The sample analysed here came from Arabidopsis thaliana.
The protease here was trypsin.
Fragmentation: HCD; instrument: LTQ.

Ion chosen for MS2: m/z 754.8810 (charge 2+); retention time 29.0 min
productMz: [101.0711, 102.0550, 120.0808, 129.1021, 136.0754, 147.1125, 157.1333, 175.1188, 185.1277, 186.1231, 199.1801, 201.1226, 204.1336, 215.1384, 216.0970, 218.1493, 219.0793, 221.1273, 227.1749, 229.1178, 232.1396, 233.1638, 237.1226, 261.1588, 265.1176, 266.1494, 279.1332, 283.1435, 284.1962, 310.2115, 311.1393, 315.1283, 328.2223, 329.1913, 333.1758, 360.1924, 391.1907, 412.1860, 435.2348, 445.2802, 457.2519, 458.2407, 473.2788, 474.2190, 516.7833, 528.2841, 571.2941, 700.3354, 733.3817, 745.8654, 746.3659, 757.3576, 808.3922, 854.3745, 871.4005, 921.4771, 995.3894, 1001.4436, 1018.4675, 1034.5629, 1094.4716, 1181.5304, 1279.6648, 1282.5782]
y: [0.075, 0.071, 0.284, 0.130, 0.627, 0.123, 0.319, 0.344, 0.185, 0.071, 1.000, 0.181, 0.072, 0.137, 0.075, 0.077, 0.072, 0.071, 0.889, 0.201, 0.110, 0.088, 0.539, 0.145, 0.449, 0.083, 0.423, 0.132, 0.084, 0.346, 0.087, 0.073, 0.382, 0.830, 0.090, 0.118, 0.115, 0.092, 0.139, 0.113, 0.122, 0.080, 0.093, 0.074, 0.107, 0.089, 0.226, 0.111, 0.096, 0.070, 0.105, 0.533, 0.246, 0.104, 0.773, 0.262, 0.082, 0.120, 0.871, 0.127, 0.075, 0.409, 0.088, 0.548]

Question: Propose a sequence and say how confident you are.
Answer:
#1 ILTYFNGENQPGR | 99%

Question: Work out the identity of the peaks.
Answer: 175.12 -> y1 +R | 232.14 -> y2 +G | 329.19 -> y3 +P | 457.25 -> y4 +Q | 571.29 -> y5 +N | 700.34 -> y6 +E | 757.36 -> y7 +G | 871.40 -> y8 +N | 1018.47 -> y9 +F | 1181.53 -> y10 +Y | 1282.58 -> y11 +T | 227.17 -> b2 +IL | 328.22 -> b3 +T | 854.37 -> y8-NH3 | 1001.44 -> y9-NH3 | 310.21 -> b3-H2O | 473.28 -> b4-H2O | 199.18 -> a2 | 745.87 -> p-H2O^2 | 746.37 -> p-NH3^2 | 215.14 -> int(LT) | 237.12 -> int(TY-CO) | 265.12 -> int(TY) | 283.14 -> int(YF-CO) | 311.14 -> int(YF) | 412.19 -> int(TYF) | 101.07 -> imm. Q | 102.06 -> imm. E | 120.08 -> imm. F | 136.08 -> imm. Y

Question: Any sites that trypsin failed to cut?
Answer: None.

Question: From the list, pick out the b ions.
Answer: b2 and b3.